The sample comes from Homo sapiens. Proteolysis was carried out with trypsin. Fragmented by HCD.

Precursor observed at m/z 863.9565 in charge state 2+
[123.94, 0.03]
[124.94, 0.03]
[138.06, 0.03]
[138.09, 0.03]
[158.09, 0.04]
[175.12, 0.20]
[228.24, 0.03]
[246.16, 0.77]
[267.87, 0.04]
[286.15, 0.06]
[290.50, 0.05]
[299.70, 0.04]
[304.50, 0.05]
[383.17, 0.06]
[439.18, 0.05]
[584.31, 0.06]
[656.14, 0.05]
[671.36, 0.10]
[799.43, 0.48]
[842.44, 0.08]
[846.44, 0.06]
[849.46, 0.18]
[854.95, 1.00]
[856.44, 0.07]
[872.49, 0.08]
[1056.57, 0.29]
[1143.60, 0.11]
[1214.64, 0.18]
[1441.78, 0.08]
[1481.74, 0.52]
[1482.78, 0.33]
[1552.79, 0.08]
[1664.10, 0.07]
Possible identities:
1. ERNLASPSPSTLVEAR	almost certain
PTMs: none
Elemental formula: C72H123N23O26
Calculated monoisotopic mass: 1725.9010 Da
Cleavages seen: 8 of 15
From protein: Brevican core protein (BCAN, Q96GW7)
Protein positions: 548-563
Observed mass: 1725.898 Da
Residues whose order the peaks leave open: N3-L4, P7-S8, P9-E14
Fragment assignments:
y1-NH3: 158.09
y1: 175.12
y2: 246.16
b2: 286.15
b3-NH3: 383.17
b5: 584.31
b6: 671.36
y15^2+: 799.43
precursor-H2O^2+: 854.95
y8: 872.49
y10: 1056.57
y11: 1143.60
y12: 1214.64
y14: 1441.78
b14: 1481.74
b15: 1552.79